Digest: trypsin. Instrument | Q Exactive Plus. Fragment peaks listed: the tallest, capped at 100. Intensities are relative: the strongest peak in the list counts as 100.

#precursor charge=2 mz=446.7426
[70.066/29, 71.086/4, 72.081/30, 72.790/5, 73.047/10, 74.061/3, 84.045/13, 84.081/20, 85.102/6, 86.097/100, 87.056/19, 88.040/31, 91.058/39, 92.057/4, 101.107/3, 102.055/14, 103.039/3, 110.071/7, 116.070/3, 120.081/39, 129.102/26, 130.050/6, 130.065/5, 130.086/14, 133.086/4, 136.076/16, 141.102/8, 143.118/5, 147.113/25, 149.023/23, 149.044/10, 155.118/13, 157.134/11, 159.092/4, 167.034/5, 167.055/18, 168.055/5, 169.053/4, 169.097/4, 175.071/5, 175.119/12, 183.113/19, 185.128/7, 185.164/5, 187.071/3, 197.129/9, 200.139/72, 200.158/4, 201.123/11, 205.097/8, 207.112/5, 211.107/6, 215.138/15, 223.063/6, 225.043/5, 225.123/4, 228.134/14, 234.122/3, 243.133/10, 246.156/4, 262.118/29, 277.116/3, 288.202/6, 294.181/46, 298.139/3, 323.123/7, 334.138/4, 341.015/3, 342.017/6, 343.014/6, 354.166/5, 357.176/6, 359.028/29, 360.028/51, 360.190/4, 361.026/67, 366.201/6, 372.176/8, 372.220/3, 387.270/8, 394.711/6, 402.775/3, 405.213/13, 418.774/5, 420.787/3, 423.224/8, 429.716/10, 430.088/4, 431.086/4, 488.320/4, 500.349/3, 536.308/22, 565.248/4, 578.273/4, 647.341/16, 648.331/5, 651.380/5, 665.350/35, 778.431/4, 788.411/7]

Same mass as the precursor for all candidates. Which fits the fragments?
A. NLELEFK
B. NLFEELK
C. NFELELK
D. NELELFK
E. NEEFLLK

Answer A: NLELEFK. Ion matches (b and y): 8 for A, 4 for B, 3 for C, 5 for D and 2 for E.

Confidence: 99%
Peak annotations: 84.045 is imm. E-H2O | 84.081 is imm. K-NH3 | 86.097 is imm. L/I | 87.056 is a1 | 101.107 is imm. K | 102.055 is imm. E | 120.081 is imm. F | 129.102 is y1-H2O | 130.086 is y1-NH3 | 147.113 is y1 | 200.139 is a2 | 211.107 is b2-NH3 | 228.134 is b2 | 294.181 is y2 | 354.166 is internal ELE-H2O | 357.176 is b3 | 372.176 is internal ELE | 405.213 is y3-H2O | 423.224 is y3 | 536.308 is y4 | 647.341 is y5-H2O | 665.350 is y5 | 778.431 is y6